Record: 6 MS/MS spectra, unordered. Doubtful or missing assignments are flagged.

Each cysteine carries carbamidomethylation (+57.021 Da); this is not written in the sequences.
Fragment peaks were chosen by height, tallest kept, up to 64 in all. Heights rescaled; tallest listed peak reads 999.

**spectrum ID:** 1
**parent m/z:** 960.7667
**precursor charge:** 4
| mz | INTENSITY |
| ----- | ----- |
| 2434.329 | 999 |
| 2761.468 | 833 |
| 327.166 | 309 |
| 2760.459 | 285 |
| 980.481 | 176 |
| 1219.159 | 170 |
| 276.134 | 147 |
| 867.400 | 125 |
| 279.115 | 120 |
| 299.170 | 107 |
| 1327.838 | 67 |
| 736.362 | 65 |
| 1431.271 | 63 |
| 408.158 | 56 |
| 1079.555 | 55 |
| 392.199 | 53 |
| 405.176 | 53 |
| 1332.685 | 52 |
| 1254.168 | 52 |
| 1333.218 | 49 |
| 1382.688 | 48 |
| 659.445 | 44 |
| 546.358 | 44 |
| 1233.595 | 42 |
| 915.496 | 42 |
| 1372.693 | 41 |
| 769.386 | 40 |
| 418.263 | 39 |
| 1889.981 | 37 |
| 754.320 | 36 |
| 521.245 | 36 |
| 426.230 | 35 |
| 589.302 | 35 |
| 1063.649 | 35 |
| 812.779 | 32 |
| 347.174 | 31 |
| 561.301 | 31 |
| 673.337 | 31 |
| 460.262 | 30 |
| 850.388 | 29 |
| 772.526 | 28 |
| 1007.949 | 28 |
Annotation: int. PSAA at 327.166 | int. FMI at 392.199 | int. FQE at 405.176 | int. EFM at 408.158 | y4 at 418.263 | y5 at 546.358 | a5 at 561.301 | b5 at 589.302 | y6 at 659.445 | b6 at 736.362 | y7 at 772.526 | b7-NH3 at 850.388 | b7 at 867.400 | b8 at 980.481 | y9 at 1063.649 | b9 at 1079.555 | y26 at 2761.468
ID: LAFQEFMIVPSAAPSFSEALRQGAEVYQILKSLAK
ID confidence: 0.90
Calculated mass: 3839.0332 Da

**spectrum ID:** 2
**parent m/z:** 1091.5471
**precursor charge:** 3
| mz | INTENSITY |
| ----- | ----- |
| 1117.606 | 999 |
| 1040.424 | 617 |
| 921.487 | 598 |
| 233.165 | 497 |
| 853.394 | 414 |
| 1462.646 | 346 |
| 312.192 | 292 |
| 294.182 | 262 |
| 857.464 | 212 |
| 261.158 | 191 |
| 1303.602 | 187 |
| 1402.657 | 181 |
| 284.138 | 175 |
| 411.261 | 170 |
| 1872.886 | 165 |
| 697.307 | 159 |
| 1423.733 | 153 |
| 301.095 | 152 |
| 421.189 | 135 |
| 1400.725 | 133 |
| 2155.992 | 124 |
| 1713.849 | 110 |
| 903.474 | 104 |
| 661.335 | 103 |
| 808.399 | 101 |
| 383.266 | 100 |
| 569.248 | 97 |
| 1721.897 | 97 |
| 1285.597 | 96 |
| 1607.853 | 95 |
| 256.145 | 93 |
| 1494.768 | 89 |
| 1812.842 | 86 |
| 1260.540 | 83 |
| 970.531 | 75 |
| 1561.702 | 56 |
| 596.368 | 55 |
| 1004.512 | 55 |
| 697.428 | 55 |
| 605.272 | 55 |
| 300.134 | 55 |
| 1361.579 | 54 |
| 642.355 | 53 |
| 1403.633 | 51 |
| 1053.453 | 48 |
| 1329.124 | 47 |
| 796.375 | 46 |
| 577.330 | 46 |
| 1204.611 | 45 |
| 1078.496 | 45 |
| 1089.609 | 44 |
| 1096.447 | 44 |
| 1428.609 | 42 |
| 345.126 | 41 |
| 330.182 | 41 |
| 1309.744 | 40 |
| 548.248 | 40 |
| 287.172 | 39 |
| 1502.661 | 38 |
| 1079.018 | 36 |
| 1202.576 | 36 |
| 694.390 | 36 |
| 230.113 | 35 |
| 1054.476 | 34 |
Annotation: no assignments
ID: no confident match

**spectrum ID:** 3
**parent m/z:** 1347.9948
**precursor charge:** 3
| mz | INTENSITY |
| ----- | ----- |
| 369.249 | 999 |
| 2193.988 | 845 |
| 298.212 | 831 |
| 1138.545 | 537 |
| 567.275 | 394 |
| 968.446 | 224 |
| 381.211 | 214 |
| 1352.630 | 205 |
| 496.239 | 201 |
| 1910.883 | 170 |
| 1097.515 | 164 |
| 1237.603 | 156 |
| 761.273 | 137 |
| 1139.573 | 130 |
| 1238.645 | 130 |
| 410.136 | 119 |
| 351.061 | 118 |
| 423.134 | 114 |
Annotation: b3 at 298.212 | b4 at 369.249 | y3 at 381.211 | int. CDF at 423.134 | y4 at 496.239 | y5 at 567.275 | y8 at 968.446 | y20++ at 1097.515 | y10 at 1138.545 | y11 at 1237.603 | y12 at 1352.630 | y17 at 1910.883
ID: LALAICDFLSTSVADGTLPADDKDSIDVAVQCIADSFK
ID confidence: 0.90
Calculated mass: 4040.9599 Da

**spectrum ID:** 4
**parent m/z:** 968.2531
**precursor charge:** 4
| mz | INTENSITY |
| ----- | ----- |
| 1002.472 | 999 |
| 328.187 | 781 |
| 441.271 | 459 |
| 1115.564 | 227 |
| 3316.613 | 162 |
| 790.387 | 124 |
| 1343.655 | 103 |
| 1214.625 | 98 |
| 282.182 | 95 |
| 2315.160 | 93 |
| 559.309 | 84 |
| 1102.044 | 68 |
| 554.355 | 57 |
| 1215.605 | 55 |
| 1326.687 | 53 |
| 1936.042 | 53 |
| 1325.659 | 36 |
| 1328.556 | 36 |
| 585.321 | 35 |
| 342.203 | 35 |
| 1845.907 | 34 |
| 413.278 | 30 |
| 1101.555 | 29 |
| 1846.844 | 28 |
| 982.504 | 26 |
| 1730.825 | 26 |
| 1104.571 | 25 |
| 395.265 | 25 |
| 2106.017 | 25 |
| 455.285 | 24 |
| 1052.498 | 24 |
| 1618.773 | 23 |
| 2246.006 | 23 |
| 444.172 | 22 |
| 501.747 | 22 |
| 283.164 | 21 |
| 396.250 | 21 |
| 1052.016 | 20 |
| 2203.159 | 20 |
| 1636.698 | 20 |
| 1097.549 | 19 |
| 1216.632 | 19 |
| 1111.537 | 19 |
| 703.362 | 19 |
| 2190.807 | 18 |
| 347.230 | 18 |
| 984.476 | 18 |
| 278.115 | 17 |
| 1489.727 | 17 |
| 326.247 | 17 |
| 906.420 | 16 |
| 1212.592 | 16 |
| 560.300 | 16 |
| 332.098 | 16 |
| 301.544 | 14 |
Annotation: int. PIA at 282.182 | int. LVL at 326.247 | b3 at 328.187 | int. EVI at 342.203 | y3 at 347.230 | int. IPIA at 395.265 | a4 at 413.278 | b4 at 441.271 | int. PDSGS at 444.172 | b5 at 554.355 | y5 at 559.309 | y7 at 703.362 | y8 at 790.387 | y10 at 1002.472 | y11-H2O at 1097.549 | b30+++ at 1104.571 | y11 at 1115.564 | y12 at 1214.625 | y22-H2O++ at 1215.605 | y13-H2O at 1325.659 | y13 at 1343.655
ID: DLVLIPIAFTSDHIETLYEIDKEVIPDSGSPDTVK
ID confidence: 0.90
Calculated mass: 3868.9874 Da

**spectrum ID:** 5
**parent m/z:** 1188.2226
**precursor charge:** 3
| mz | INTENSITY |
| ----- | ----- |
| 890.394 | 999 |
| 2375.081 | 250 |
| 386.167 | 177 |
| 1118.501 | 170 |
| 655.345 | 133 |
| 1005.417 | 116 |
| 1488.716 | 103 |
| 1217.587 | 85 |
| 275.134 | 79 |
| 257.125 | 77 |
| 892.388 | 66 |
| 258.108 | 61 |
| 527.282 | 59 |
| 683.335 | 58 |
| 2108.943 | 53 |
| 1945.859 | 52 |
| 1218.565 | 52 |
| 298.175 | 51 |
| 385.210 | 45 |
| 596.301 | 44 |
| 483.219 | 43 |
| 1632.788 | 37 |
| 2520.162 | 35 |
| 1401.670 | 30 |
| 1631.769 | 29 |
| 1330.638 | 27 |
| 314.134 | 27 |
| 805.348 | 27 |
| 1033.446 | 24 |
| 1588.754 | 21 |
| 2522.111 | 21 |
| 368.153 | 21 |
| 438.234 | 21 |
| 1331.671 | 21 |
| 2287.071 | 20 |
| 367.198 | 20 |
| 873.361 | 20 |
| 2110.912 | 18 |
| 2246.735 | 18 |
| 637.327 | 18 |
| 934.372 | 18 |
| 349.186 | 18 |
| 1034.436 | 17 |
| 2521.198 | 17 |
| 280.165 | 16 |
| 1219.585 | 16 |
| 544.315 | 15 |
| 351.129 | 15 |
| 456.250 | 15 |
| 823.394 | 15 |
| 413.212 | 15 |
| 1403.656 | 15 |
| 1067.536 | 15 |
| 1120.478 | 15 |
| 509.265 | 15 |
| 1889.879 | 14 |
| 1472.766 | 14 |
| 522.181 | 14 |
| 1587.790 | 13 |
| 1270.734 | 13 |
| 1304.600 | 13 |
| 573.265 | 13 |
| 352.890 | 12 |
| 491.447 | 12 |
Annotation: no assignments
ID: unassigned

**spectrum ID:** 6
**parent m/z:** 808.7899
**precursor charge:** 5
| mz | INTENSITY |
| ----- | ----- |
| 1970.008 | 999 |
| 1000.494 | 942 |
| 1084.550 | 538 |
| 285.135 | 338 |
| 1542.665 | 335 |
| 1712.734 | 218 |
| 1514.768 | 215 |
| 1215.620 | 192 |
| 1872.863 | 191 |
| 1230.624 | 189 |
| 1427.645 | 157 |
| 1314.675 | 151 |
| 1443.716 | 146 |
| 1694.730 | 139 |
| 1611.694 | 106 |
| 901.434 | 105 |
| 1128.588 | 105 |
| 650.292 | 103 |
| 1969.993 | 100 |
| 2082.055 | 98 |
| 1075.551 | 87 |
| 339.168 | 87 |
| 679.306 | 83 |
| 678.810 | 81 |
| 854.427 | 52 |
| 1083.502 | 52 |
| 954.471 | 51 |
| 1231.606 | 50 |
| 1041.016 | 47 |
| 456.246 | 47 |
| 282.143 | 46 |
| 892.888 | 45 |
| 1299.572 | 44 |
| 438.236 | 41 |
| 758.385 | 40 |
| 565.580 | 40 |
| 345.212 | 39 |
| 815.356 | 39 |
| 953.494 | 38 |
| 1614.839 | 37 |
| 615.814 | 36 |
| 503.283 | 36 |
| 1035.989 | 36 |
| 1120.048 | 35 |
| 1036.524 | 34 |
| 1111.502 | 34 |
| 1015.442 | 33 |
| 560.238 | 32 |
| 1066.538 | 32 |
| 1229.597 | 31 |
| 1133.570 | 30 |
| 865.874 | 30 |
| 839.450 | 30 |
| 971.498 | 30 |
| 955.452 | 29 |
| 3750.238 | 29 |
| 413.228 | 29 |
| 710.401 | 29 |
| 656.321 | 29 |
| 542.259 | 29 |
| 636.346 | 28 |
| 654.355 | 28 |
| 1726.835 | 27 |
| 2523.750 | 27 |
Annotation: b2 at 285.135 | y3 at 345.212 | b3 at 413.228 | int. PASTV at 456.246 | y5 at 503.283 | b9++ at 542.259 | b11++ at 650.292 | b12++ at 678.810 | b12++ isotope at 679.306 | b6 at 710.401 | b15++ at 815.356 | b7 at 839.450 | b16++ at 865.874 | b17-NH3++ at 892.888 | b8 at 954.471 | y10 at 1000.494 | y22-H2O++ at 1075.551 | b9 at 1083.502 | y22++ at 1084.550 | b22-NH3++ at 1111.502 | y11 at 1128.588 | y12 at 1215.620 | b11 at 1299.572 | y13 at 1314.675 | b13 at 1427.645 | y14 at 1443.716 | y15 at 1514.768 | b14 at 1542.665 | b15-H2O at 1611.694 | b16-H2O at 1712.734 | y20 at 1970.008
ID: FHKPTVEDETDGADSTAAPTPASTVAEVSKPAAEEASTPK
ID confidence: 0.99
Calculated mass: 4038.9182 Da

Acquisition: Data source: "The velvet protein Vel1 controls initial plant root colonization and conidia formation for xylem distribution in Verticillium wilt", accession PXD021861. Sample origin: Verticillium dahliae JR2. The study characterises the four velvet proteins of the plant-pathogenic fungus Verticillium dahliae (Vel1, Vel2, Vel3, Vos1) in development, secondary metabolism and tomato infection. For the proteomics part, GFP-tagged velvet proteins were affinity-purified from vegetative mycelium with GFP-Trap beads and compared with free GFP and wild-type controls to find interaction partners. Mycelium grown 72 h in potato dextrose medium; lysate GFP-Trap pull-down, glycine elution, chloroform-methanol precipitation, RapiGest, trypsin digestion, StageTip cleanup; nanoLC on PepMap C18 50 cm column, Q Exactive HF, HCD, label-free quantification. Proteolysis was carried out with trypsin. These spectra were measured on Q Exactive HF. The peak lists were processed by MaxQuant, which moves fragments of known charge to their 1+ m/z.